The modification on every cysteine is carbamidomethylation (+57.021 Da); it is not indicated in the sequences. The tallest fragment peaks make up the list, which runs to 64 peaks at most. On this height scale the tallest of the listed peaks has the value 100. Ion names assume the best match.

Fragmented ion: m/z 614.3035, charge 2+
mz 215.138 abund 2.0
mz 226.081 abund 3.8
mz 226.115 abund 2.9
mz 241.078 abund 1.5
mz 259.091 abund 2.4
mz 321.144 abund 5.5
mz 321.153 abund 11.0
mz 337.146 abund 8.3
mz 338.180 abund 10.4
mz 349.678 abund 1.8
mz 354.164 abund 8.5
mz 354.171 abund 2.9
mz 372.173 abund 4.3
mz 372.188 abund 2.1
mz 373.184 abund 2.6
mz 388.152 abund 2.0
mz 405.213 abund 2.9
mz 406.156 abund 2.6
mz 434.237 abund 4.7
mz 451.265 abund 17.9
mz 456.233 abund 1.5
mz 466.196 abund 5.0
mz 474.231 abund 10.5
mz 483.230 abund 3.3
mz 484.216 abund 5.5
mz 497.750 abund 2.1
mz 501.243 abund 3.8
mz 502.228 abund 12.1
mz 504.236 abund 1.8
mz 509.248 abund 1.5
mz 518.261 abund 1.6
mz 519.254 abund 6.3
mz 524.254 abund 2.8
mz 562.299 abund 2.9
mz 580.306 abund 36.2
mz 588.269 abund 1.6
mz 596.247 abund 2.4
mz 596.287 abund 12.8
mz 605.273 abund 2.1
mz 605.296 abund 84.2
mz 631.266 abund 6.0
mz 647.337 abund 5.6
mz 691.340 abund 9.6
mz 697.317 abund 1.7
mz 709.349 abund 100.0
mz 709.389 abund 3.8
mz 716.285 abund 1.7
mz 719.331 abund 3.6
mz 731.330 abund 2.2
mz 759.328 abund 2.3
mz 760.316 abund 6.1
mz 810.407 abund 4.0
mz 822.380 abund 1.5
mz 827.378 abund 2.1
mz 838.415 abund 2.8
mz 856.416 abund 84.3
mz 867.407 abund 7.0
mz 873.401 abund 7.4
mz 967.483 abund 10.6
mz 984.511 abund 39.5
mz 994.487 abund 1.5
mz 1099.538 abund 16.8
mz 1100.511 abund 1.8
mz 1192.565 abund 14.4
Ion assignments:
  226.081 b2-H2O
  259.091 internal EE
  321.153 y2-NH3
  338.180 y2
  354.164 internal EEI-H2O
  372.173 internal EEI
  372.188 b3
  405.213 internal KFE
  434.237 y3-NH3
  451.265 y3
  501.243 b4-H2O
  502.228 b4-NH3
  519.254 b4
  562.299 y4-H2O
  580.306 y4
  605.296 precursor-H2O++
  631.266 b5-NH3
  691.340 y5-H2O
  709.349 y5
  759.328 b6-H2O
  760.316 b6-NH3
  856.416 y6
  873.401 b7-NH3
  967.483 y7-NH3
  984.511 y7
  1099.538 y8
Rank 1: QDKFEEIYR
Chance of being right: 0.99
Formula: C55H82N14O18 | Monoisotopic mass: 1226.5932 Da | Mass error: -0.6 ppm | Explained intensity: 78% | Cleavages seen: 7 of 8 | Measured neutral mass: 1226.592 Da

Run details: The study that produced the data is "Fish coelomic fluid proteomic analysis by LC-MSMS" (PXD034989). Proteins were digested with trypsin. Instrument = timsTOF Pro.